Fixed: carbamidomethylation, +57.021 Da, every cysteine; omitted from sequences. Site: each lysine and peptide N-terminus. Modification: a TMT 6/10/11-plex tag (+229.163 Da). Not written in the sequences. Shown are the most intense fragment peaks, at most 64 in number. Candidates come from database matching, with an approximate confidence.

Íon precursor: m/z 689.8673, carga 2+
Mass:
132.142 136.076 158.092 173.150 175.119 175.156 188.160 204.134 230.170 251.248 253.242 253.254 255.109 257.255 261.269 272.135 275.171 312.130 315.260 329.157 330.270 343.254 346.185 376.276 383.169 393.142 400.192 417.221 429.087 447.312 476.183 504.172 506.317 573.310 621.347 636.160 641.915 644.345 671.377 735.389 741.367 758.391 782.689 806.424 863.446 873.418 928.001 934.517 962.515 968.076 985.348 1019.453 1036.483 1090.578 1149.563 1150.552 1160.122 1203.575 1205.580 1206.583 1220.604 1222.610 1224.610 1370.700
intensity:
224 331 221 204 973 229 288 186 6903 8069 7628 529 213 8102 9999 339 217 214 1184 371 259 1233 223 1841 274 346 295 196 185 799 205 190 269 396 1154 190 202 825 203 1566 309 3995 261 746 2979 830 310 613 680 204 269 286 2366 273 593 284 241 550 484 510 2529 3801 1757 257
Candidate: IYDNAGVAGNR
P(correct): 99%
Modifications: only the fixed ones
Molecular formula: C56[13C]4H96N17[15N]O19
Monoisotopic mass: 1377.7204 Da
Mass error: -0.2 ppm
Intensity explained: 36%
Protein's organism: Mytilus galloprovincialis
Residues whose order the peaks leave open: none
Peaks accounted for: Y immonium = 136.076; y(1)-NH3+ = 158.092; y(1)+ = 175.119; tag ion = 230.170; y(2)-NH3+ = 272.135; a(1)+ = 315.260; y(3)-NH3+ = 329.157; b(1)+ = 343.254; y(3)+ = 346.185; internal YDN = 393.142; y(4)-NH3+ = 400.192; y(4)+ = 417.221; b(2)+ = 506.317; y(6)+ = 573.310; b(3)+ = 621.347; y(7)+ = 644.345; b(4)+ = 735.389; y(8)-NH3+ = 741.367; y(8)+ = 758.391; b(5)+ = 806.424; b(6)+ = 863.446; y(9)+ = 873.418; a(7)+ = 934.517; b(7)+ = 962.515; y(10)-NH3+ = 1019.453; y(10)+ = 1036.483; b(9)+ = 1090.578

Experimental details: The sample material stems from Mytilus galloprovincialis. Sample conditions: run type: fraction series; material: gills; mixed conditions: control, solvent control (acetone) and TDCPP 10 µg/L at 7 and 28 days; extract: high pH reversed-phase peptide fraction; fraction: fraction 3. The digestion used trypsin. For these measurements the instrument was LTQ Orbitrap Elite.